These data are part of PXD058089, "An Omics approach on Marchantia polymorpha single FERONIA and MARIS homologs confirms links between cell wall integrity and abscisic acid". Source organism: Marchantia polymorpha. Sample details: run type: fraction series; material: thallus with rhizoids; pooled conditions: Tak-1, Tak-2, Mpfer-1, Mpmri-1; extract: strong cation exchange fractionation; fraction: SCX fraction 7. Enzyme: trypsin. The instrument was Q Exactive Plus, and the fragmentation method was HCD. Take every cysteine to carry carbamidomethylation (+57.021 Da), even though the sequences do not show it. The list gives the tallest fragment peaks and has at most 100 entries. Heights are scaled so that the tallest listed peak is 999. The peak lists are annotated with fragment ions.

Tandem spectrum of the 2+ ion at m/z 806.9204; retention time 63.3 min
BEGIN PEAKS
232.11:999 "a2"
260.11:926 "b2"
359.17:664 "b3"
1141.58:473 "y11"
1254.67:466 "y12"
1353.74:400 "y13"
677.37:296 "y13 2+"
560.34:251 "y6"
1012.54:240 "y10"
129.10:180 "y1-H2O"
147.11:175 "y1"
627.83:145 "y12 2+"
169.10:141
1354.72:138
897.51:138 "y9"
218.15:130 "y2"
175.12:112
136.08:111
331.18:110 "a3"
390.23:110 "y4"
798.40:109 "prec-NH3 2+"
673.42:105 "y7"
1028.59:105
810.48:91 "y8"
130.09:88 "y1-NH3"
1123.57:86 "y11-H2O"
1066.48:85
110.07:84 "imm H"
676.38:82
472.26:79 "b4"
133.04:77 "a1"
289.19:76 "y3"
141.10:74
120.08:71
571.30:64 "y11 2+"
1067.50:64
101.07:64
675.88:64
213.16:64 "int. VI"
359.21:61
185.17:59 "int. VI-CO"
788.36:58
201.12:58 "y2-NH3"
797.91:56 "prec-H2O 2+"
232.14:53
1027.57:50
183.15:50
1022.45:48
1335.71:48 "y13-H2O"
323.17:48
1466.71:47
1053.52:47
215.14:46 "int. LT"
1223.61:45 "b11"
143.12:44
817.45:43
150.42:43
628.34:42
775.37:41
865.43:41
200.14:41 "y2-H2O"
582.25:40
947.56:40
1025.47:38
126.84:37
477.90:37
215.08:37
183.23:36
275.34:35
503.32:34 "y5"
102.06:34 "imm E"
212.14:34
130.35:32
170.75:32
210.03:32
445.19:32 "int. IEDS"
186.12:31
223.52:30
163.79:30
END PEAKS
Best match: CVVIEDSHIGLTAAK, probability 99%
Mass error: -1.7 ppm | Matched intensity: 75% | Bond coverage: 13 of 14 | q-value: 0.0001 | Precursor neutral mass: 1611.826 Da | Order taken from the database: C1-V2